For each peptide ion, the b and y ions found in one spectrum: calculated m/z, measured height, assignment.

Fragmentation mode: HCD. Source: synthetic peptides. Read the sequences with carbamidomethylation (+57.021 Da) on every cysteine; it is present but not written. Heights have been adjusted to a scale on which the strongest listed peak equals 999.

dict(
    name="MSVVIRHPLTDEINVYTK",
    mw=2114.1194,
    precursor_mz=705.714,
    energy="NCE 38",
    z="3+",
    mz=[823.461, 248.160, 686.402, 689.861, 411.224, 624.335, 219.080, 147.113, 625.340, 803.424, 318.148, 412.234, 1082.536, 510.292, 737.419, 746.403, 417.217, 517.302, 866.462, 899.497, 992.547, 981.489, 1033.598, 849.962, 1249.672, 949.031, 567.826, 1195.620, 1292.673, 1378.715, 852.959, 460.760, 793.420],
    I=[999, 929, 807, 794, 768, 613, 601, 580, 436, 294, 268, 240, 240, 220, 190, 140, 135, 134, 121, 111, 107, 106, 99, 93, 60, 59, 57, 57, 51, 46, 45, 44, 36],
    annotation=["b(7)", "y(2)", "b(6)", "b(12)^2", "y(3)", "y(5)", "b(2)", "y(1)", "b(11)^2", "b(14)^2", "b(3)", "b(7)^2", "y(9)", "y(4)", "y(6)", "b(13)^2", "b(4)", "b(9)^2", "y(7)", "y(15)^2", "y(17)^2", "y(8)", "b(9)", "y(14)^2", "b(11)", "y(16)^2", "b(10)^2", "y(10)", "y(11)", "b(12)", "b(15)^2", "b(8)^2", "y(13)^2"]
)

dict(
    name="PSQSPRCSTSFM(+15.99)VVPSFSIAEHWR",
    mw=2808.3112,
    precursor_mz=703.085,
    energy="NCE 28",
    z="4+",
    mz=[1229.606, 691.795, 615.307, 698.337, 741.329, 618.277, 898.453, 811.421, 175.119, 664.841, 627.300, 185.092, 790.863, 714.375, 1132.553, 955.467, 544.743, 498.257, 313.151, 1045.521, 400.183, 501.227, 523.264, 449.730],
    I=[999, 791, 787, 455, 453, 309, 267, 203, 203, 187, 186, 181, 179, 176, 147, 137, 126, 114, 99, 87, 86, 85, 85, 76],
    annotation=["y(10)", "b(12)^2", "y(10)^2", "y(5)", "b(13)^2", "b(11)^2", "y(7)", "y(6)", "y(1)", "y(11)^2", "y(4)", "b(2)", "b(14)^2", "y(12)^2", "y(9)", "y(16)^2", "b(10)^2", "y(3)", "b(3)", "y(8)", "b(4)", "b(9)^2", "y(8)^2", "y(7)^2"]
)

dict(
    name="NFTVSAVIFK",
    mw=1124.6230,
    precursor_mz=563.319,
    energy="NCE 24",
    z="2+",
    mz=[864.519, 262.119, 763.471, 664.403, 363.166, 577.371, 294.181],
    I=[999, 363, 313, 296, 164, 76, 71],
    annotation=["y(8)", "b(2)", "y(7)", "y(6)", "b(3)", "y(5)", "y(2)"]
)

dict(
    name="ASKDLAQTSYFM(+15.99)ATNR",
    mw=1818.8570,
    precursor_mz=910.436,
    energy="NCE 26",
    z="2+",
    mz=[1234.552, 1106.494, 1305.589, 515.282, 1005.446, 586.320, 402.198, 714.378, 831.401, 608.282, 815.426, 1533.700, 918.414, 287.171, 390.210, 1065.521, 755.350, 1418.673, 874.917],
    I=[999, 976, 883, 768, 660, 653, 470, 463, 428, 302, 281, 177, 164, 127, 126, 125, 124, 120, 113],
    annotation=["y(10)", "y(9)", "y(11)", "b(5)", "y(8)", "b(6)", "b(4)", "b(7)", "y(14)^2", "y(5)", "b(8)", "y(13)", "y(7)", "b(3)", "y(3)", "b(10)", "y(6)", "y(12)", "y(15)^2"]
)

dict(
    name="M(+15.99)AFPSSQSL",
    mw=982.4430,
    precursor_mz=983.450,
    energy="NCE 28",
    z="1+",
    mz=[618.309, 366.148, 765.378, 219.080, 550.233, 434.225, 637.265, 852.356, 347.193, 463.201],
    I=[999, 276, 226, 91, 33, 28, 27, 23, 17, 16],
    annotation=["y(6)", "b(3)", "y(7)", "b(2)", "b(5)", "y(4)", "b(6)", "b(8)", "y(3)", "b(4)"]
)

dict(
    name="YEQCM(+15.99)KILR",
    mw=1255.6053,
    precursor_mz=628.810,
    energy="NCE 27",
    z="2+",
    mz=[482.757, 547.278, 964.507, 293.113, 836.448, 175.119, 288.203, 401.287, 676.417, 421.172, 529.382, 1082.501, 969.417, 1093.549, 581.202, 856.333, 418.728, 728.238],
    I=[999, 685, 603, 492, 454, 413, 342, 233, 213, 205, 179, 139, 133, 84, 66, 59, 51, 37],
    annotation=["y(7)^2", "y(8)^2", "y(7)", "b(2)", "y(6)", "y(1)", "y(2)", "y(3)", "y(5)", "b(3)", "y(4)", "b(8)", "b(7)", "y(8)", "b(4)", "b(6)", "y(6)^2", "b(5)"]
)

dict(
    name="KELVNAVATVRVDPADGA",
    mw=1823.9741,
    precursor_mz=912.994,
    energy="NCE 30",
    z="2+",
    mz=[1071.543, 430.193, 1170.611, 839.960, 1355.691, 868.471, 470.297, 698.401, 1241.648, 1000.506, 655.377, 754.446, 371.229, 258.145, 800.390, 1395.795, 1025.599, 1454.760, 584.340],
    I=[999, 819, 805, 796, 666, 578, 511, 429, 386, 360, 332, 317, 280, 267, 256, 198, 183, 167, 127],
    annotation=["y(11)", "y(5)", "y(12)", "b(16)^2", "y(14)", "b(17)^2", "b(4)", "b(13)^2", "y(13)", "y(10)", "b(6)", "b(7)", "b(3)", "b(2)", "y(8)", "b(13)", "b(10)", "y(15)", "b(5)"]
)

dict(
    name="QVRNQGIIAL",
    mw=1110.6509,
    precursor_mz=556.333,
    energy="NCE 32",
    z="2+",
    mz=[796.442, 683.358, 909.526, 342.183, 203.139, 132.102, 398.725, 980.564, 316.223, 626.337, 498.278, 455.267, 884.531, 384.235, 313.672, 228.134, 490.785],
    I=[999, 532, 317, 293, 279, 166, 135, 90, 40, 38, 27, 24, 22, 18, 9, 8, 8],
    annotation=["b(7)", "b(6)", "b(8)", "b(6)^2", "y(2)", "y(1)", "b(7)^2", "b(9)", "y(3)", "b(5)", "b(4)", "b(8)^2", "y(8)", "b(3)", "b(5)^2", "b(2)", "b(9)^2"]
)

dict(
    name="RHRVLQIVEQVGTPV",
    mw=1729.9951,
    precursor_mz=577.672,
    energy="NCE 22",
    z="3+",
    mz=[758.939, 215.139, 708.415, 679.904, 630.370, 316.187, 566.341, 118.086, 373.208],
    I=[999, 718, 102, 84, 55, 21, 18, 17, 8],
    annotation=["b(13)^2", "y(2)", "b(12)^2", "b(11)^2", "b(10)^2", "y(3)", "b(9)^2", "y(1)", "y(4)"]
)

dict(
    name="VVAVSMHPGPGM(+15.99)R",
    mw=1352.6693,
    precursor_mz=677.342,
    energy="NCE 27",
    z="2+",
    mz=[630.303, 578.273, 724.381, 270.181, 985.434, 767.362, 542.755, 627.808, 199.144, 493.221],
    I=[999, 450, 436, 413, 375, 327, 189, 166, 163, 141],
    annotation=["y(6)", "y(11)^2", "b(7)", "b(3)", "y(9)", "y(7)", "y(10)^2", "y(12)^2", "b(2)", "y(9)^2"]
)

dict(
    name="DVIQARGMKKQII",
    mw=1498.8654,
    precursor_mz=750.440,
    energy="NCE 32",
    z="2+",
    mz=[684.893, 628.351, 1127.635, 215.103, 132.102, 999.540, 564.321],
    I=[999, 730, 257, 192, 189, 180, 134],
    annotation=["b(12)^2", "b(11)^2", "b(10)", "b(2)", "y(1)", "b(9)", "b(10)^2"]
)

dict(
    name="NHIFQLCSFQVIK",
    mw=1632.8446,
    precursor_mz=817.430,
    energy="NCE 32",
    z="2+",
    mz=[252.109, 365.193, 1269.666, 1382.750, 994.539, 881.455, 147.113, 260.197, 1122.598, 640.320, 1275.594, 753.404, 512.262, 721.424, 487.324, 913.435, 359.265, 1000.467, 760.408, 1147.535, 1374.662, 634.392, 638.301, 457.221, 1487.746, 377.206, 500.737],
    I=[999, 491, 469, 202, 135, 127, 110, 108, 105, 98, 90, 87, 81, 77, 67, 58, 55, 52, 45, 45, 44, 38, 19, 9, 8, 8, 5],
    annotation=["b(2)", "b(3)", "y(10)", "y(11)", "y(8)", "y(7)", "y(1)", "y(2)", "y(9)", "b(5)", "b(10)", "b(6)", "b(4)", "y(6)", "y(4)", "b(7)", "y(3)", "b(8)", "y(12)^2", "b(9)", "b(11)", "y(5)", "b(10)^2", "b(7)^2", "b(12)", "b(6)^2", "b(8)^2"]
)

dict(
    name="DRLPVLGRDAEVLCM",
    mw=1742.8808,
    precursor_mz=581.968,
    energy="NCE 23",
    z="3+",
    mz=[717.907, 797.922, 661.365, 310.089, 150.058, 611.831, 423.173, 581.341, 511.791, 547.309, 522.241, 454.277, 347.716],
    I=[999, 408, 343, 294, 147, 83, 42, 14, 9, 8, 7, 2, 2],
    annotation=["b(13)^2", "b(14)^2", "b(12)^2", "y(2)", "y(1)", "b(11)^2", "y(3)", "b(5)", "b(9)^2", "b(10)^2", "y(4)", "b(8)^2", "b(6)^2"]
)